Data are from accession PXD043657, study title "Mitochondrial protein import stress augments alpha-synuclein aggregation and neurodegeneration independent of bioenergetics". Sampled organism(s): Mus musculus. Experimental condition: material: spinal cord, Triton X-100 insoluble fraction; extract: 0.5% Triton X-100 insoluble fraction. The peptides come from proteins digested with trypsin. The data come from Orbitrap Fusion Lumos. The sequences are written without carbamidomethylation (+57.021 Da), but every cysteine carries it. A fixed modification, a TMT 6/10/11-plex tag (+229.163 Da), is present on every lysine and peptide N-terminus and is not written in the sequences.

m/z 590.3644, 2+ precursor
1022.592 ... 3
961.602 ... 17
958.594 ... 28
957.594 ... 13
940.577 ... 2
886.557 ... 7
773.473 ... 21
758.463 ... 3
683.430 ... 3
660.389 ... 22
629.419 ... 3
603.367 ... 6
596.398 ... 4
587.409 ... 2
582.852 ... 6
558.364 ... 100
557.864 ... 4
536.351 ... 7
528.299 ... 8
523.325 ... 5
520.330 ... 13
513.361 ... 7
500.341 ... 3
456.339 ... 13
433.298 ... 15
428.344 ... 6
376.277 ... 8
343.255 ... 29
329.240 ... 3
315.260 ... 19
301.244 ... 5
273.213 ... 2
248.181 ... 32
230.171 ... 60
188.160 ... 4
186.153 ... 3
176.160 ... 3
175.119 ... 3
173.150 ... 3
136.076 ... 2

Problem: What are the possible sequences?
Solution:
#1 LLGM[Oxidation]SGK - confident, 99%

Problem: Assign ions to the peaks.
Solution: {"376.28": "y1", "433.30": "y2", "520.33": "y3", "343.26": "b1", "456.34": "b2", "513.36": "b3", "603.37": "y4-CH4SO", "660.39": "y5-CH4SO", "773.47": "y6-CH4SO", "596.40": "b4-CH4SO", "683.43": "b5-CH4SO", "315.26": "a1", "428.34": "a2", "558.36": "prec-CH4SO²⁺", "230.17": "whole tag"}

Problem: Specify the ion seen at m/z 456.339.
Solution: The peak at m/z 456.339 is the ion b2, which here means the first 2 residues (LL), charge 1+.

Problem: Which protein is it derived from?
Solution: Nucleophosmin (Npm1, Q61937), residues 135 to 141.

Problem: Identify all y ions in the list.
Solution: y1, y2 and y3.